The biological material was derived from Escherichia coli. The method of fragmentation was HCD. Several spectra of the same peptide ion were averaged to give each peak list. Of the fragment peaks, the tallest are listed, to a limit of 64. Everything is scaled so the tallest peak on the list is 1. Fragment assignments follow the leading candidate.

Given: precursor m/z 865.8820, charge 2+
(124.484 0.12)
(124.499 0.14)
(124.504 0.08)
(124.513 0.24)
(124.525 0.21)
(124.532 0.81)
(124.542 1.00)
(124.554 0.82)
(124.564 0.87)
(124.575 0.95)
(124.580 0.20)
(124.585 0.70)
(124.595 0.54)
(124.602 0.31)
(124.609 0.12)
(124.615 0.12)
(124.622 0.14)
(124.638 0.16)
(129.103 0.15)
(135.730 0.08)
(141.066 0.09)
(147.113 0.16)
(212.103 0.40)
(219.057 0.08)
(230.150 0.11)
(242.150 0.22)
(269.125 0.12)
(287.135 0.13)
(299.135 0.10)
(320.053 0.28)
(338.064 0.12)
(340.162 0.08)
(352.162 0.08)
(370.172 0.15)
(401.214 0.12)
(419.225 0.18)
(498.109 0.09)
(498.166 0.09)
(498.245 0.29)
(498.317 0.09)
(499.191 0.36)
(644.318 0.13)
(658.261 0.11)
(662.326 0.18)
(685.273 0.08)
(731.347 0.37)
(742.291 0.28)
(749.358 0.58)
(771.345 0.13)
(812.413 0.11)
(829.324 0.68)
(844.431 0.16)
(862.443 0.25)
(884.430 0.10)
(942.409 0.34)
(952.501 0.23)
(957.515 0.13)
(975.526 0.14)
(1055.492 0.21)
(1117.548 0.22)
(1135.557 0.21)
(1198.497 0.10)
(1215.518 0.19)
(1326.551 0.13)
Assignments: y1 147.113 | y4 499.191 | y5 685.273 | y6 742.291 | y7 829.324 | y8 942.409 | y9 1055.492 | y10 1215.518 | b4 287.135 | y1-H2O 129.103 | y2-H3PO4 230.150 | y4-H3PO4 401.214 | y6-H3PO4 644.318 | y7-H3PO4 731.347 | y8-H3PO4 844.431 | y9-H3PO4 957.515 | y10-H3PO4 1117.548 | y10-NH3 1198.497 | y11-NH3 1326.551 | b2-H2O 141.066 | b3-H2O 212.103 | b4-H2O 269.125 | b5-H2O 370.172 | b7-H2O 658.261 | b8-H2O 771.345 | b9-H2O 884.430
Leading candidate: ASAGTQC(+57.02)LISGWGNT(+79.97)K
Probability: 0.99
Other candidates: none in contention
Modified residues: carbamidomethylation on C7 and phosphorylation on T15
Chemical formula: C69H112N21O27PS
Theoretical neutral mass: 1729.7495 Da
Bonds covered: 9 of 15